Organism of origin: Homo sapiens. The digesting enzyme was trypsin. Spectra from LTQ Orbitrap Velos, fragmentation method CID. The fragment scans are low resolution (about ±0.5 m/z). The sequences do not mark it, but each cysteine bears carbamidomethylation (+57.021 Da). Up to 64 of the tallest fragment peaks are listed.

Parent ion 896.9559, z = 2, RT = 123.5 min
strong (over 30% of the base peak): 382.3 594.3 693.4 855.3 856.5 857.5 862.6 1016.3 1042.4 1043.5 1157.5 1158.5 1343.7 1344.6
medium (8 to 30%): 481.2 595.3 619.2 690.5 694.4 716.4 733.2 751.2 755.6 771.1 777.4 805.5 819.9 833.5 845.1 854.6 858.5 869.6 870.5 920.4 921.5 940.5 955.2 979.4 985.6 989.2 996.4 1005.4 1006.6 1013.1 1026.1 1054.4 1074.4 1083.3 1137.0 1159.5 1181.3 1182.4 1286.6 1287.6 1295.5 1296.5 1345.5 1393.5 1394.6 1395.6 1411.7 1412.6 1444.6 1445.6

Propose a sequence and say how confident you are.
1. FSNTGEDWYVLVGVAK(+8.01) 99%

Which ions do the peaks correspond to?
382.3 y4; 481.2 y5; 594.3 y6; 595.3 y6 isotope; 619.2 b6-NH3; 693.4 y7; 694.4 y7 isotope; 733.2 b7-H2O; 751.2 b7; 856.5 y8; 857.5 y8 isotope; 1042.4 y9; 1043.5 y9 isotope; 1083.3 b9-NH3; 1157.5 y10; 1158.5 y10 isotope; 1181.3 b10-H2O; 1182.4 b10-NH3; 1286.6 y11; 1287.6 y11 isotope; 1295.5 b11-NH3; 1296.5 b11-NH3 isotope; 1343.7 y12; 1344.6 y12 isotope; 1393.5 b12-H2O; 1394.6 b12-NH3; 1395.6 b12-NH3 isotope; 1411.7 b12; 1412.6 b12 isotope; 1444.6 y13